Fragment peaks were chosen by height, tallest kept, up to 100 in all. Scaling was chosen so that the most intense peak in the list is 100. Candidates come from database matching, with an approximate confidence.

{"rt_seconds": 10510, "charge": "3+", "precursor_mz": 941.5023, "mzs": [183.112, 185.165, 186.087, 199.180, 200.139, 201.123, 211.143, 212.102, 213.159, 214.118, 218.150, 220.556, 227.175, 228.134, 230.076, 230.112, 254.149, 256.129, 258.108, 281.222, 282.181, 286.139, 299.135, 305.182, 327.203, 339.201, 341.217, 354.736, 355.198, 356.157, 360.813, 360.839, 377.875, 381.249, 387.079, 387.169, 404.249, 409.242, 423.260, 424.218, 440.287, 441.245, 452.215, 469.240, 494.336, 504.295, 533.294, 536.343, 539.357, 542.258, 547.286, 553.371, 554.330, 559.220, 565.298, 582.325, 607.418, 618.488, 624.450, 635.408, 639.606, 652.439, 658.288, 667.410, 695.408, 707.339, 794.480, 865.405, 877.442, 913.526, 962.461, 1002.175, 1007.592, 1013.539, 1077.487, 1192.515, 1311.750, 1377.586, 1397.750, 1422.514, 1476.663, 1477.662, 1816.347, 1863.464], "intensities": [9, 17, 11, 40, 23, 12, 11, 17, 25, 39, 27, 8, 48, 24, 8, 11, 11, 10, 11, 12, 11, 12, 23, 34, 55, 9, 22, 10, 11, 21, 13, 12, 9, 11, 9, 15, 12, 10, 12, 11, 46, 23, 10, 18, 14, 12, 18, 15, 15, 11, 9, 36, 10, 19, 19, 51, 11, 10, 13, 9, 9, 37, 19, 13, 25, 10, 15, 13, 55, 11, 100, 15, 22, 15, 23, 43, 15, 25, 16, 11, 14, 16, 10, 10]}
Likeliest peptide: LLVNLVPSNGLLIVNADDPNSMEVSAK 99%
Molecular formula: C123H208N32O41S
Precursor mass error: -1.6 ppm
Bonds covered: 15 of 26
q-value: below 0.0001
Source protein: UDP-N-acetylmuramate:L-alanyl-gamma-D-glutamyl-meso-diaminopimelate ligase (mpl, Q8KCE3)
Position in protein: 211-237
Fragment ions:
962.461,y9
327.203,int LVN
582.325,int PSNGLL
227.175,b2
440.287,b4
1192.515,y11
199.180,a2
652.439,b6
553.371,b5
305.182,y3
218.150,y2
1377.586,y13
200.139,y2-H2O
1077.487,y10
299.135,int PSN
1007.592,b10
356.157,int PSNG
559.220,int PNSME
658.288,int PNSMEV
533.294,y5
469.240,int PSNGL
1477.662,y14 iso1
536.343,b5-NH3
1476.663,y14
865.405,y8
201.123,y2-NH3
423.260,b4-NH3
404.249,y4
635.408,b6-NH3

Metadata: The biological material was derived from Chlorobaculum tepidum TLS. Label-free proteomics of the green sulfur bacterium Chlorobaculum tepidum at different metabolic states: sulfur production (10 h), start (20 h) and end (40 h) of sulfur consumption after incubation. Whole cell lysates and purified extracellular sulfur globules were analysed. The sample: material: whole cell lysate; time: 40 hours post incubation. Digestion: trypsin. Precursor fragmentation: HCD.